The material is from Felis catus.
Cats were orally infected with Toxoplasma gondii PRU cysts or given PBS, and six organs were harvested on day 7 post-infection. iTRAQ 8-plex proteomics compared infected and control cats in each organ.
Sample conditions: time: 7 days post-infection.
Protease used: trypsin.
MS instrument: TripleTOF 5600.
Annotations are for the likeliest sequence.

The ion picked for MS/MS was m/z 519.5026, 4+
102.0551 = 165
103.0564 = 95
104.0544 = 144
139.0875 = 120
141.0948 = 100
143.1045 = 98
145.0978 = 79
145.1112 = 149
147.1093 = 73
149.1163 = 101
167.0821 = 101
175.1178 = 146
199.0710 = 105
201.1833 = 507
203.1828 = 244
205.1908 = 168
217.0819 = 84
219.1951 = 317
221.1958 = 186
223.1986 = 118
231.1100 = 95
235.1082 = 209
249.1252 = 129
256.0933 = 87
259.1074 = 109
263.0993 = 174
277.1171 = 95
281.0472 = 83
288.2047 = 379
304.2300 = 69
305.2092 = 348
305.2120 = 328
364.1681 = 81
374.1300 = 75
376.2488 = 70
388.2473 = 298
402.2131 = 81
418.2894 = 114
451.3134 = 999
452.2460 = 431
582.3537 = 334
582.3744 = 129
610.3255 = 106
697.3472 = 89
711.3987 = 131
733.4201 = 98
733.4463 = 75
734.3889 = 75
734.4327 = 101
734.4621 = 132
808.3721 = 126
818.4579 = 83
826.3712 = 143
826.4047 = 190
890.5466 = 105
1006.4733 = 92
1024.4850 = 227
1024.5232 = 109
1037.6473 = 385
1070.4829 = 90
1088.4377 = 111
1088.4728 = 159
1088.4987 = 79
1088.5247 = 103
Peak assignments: 451.3134 (y1) | 582.3537 (y2) | 711.3987 (y3) | 452.2460 (b1) | 610.3255 (b3) | 697.3472 (b4) | 826.4047 (b5) | 1088.4987 (b7) | 808.3721 (b5-H2O) | 1024.4850 (b7-CH4SO) | 1070.4829 (b7-H2O) | 102.0551 (Imm-E) | 104.0544 (Imm-M) | 305.2120 (cleaved tag)
Leading candidate: (+304.21)-M(+15.99)TGSEFDFEEMK(+304.21)
Match confidence: secure
Mods: an iTRAQ 8-plex tag on the N-terminus, oxidation on M1 and an iTRAQ 8-plex tag on K12
Monoisotopic mass: 2073.9849 Da
Mass error: -1.7 ppm
Share of listed intensity explained: 32%
Bond coverage: 8 of 11
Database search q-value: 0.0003
Protein's organism: Felis catus
Measured neutral mass: 2073.981 Da
Order taken from the database: T2-G3, F6-D7, F8-E9